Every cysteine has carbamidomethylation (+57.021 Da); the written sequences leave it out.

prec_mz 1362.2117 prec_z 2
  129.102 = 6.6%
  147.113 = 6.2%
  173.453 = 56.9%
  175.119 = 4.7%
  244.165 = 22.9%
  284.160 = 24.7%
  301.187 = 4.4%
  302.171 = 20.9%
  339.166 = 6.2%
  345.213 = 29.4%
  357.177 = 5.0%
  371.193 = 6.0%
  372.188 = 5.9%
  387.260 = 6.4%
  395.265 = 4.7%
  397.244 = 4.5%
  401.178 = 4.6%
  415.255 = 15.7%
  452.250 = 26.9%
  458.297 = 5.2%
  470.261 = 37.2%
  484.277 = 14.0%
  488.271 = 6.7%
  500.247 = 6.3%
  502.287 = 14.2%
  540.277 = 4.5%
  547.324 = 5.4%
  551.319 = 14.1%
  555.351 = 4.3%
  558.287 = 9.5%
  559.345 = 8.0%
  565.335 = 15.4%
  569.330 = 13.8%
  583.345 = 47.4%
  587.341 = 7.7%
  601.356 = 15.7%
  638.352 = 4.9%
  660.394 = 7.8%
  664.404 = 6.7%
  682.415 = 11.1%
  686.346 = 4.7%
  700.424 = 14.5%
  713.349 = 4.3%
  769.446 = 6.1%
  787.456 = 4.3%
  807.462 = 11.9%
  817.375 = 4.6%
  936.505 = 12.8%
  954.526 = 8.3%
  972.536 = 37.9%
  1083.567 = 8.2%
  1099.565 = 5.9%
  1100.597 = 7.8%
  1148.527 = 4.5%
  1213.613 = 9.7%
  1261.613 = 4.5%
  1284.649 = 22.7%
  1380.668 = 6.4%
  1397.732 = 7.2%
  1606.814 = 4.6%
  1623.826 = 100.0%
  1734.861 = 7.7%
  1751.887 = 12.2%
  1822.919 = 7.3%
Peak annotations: y1 +K (147.113), y2 +P (244.165), y3 +T (345.213), y4 +I (458.297), y5 +T (559.345), y6 +T (660.394), y7 +F (807.462), y8 +E (936.505), y9 +Y (1099.565), y10 +N (1213.613), y11 +A (1284.649), y12 +I (1397.732), y14 +PE (1623.826), y15 +Q (1751.887), y16 +A (1822.919), b3 +STL (302.171), b4 +I (415.255), b5 +S (502.287), b6 +V (601.356), b7 +V (700.424), b8 +S (787.456), b10 +NA (972.536), b11 +Q (1100.597), y1-H2O (129.102), y15-NH3 (1734.861), b3-H2O (284.160), b4-H2O (397.244), b5-H2O (484.277), b6-H2O (583.345), b7-H2O (682.415), b8-H2O (769.446), b10-H2O (954.526), b11-NH3 (1083.567), a4 (387.260), int. VSNA (372.188), int. SNAQ (401.178)
Likeliest peptide: STLISVVSNAQPEIANYEFTTITPK
Conf.: very high
Modified residues: none
Elemental formula: C122H195N29O41
Precursor error: +0.9 ppm
Source protein: GTPase Obg (obg, A0AA86AJM4)
Location: 172-196
Organism: Sulfurospirillum multivorans
Observed mass: 2722.409 Da
Order taken from the database: S1-L3, P12-E13

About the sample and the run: Organisms in this study: Sulfurospirillum multivorans and Sulfurospirillum cavolei NBRC 109482. Conditions of this sample: material: cells; extract: crude extract, short SDS gel cleanup. Protease used: trypsin. The spectra come from Orbitrap Fusion, and fragmentation was by HCD.